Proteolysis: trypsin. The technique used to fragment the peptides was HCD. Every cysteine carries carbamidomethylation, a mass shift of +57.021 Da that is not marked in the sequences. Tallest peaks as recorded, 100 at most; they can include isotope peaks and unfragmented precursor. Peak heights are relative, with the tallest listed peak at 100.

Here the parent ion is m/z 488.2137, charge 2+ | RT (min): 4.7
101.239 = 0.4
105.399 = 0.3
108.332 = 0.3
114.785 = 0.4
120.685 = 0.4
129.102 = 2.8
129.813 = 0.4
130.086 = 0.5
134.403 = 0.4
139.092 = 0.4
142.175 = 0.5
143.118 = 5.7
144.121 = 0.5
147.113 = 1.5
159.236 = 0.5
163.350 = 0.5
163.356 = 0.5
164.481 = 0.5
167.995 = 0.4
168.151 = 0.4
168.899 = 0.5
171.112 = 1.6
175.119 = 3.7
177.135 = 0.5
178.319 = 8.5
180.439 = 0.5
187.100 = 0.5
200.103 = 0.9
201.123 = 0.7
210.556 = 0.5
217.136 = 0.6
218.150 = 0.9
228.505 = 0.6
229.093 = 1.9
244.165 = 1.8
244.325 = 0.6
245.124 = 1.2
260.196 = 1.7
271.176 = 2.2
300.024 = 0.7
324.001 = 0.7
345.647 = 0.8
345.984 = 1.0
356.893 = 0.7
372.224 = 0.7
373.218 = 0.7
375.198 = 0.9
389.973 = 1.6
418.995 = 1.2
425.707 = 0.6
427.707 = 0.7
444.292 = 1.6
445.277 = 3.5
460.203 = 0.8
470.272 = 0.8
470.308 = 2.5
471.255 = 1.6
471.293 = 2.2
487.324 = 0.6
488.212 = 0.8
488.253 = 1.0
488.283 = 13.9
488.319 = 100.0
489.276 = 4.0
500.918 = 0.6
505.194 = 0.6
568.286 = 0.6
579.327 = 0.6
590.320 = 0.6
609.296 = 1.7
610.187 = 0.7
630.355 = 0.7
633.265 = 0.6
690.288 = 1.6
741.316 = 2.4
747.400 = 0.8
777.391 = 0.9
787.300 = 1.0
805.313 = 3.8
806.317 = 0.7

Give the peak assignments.
147.113 is y1 +K, 633.265 is y5, 690.288 is y6 +G, 345.647 is y6^2, 805.313 is y7 +D, 171.112 is b2 +GL, 129.102 is y1-H2O, 130.086 is y1-NH3, 741.316 is y7-CH4SO, 787.300 is y7-H2O, 143.118 is a2, 488.212 is precursor^2, 144.121 is a2+i, 806.317 is y7+i

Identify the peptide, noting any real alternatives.
GLDGM(ox)DHSK (0.95)

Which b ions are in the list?
b2.